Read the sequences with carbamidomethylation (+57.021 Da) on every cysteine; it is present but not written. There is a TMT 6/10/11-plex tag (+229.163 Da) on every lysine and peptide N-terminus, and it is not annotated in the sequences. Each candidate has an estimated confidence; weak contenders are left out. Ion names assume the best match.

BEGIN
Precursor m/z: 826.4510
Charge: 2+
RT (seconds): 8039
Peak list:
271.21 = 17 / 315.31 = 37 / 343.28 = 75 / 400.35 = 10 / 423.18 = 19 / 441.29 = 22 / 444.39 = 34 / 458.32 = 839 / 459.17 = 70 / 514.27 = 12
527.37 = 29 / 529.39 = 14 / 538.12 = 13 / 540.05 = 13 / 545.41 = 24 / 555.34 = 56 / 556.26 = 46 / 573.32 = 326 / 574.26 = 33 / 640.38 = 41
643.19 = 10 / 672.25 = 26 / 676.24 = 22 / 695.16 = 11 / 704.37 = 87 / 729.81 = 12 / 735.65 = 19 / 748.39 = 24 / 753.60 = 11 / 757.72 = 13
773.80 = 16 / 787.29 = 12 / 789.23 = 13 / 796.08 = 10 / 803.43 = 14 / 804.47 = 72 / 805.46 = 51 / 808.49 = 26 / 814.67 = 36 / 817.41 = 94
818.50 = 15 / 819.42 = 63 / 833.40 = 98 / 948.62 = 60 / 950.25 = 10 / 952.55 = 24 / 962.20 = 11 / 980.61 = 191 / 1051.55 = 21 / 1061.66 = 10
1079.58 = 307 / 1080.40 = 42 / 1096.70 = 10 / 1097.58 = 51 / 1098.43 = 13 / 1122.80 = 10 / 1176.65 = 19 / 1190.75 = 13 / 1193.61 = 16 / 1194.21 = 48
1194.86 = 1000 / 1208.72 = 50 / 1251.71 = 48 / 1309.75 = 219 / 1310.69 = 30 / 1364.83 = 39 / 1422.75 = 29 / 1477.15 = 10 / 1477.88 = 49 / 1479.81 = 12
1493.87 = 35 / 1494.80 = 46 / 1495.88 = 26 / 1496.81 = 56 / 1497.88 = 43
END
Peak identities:
ion	m/z
y4	458.32
y6	672.25
y7	819.42
y8	948.62
y9	1079.58
y10	1208.72
y11	1309.75
b1	343.28
b2	444.39
b4	704.37
b5	833.40
b6	980.61
b8	1194.86
b9	1251.71
b10	1364.83
b11	1477.88
y4-NH3	441.29
a1	315.31
a3	545.41
a6	952.55
a7	1051.55
y5 or b3	573.32
precursor-H2O++	817.41
y4 isotope	459.17
y9 isotope	1080.40
y11 isotope	1310.69
Call: ITEMEFVN[+0.9840]GIIR
Confidence in the match: toss-up
Other contenders: ITEMEFVN[+0.9840]GILR [toss-up]

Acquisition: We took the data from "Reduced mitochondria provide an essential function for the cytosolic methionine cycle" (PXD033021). This one is from Paratrimastix pyriformis. Conditions of this sample: material: cells; tmt channels: differential centrifugation subcellular fractions (LOPIT). Digestion enzyme: trypsin. Acquisition: CID on Orbitrap Fusion. Expect fragment mass errors of up to 0.5 m/z.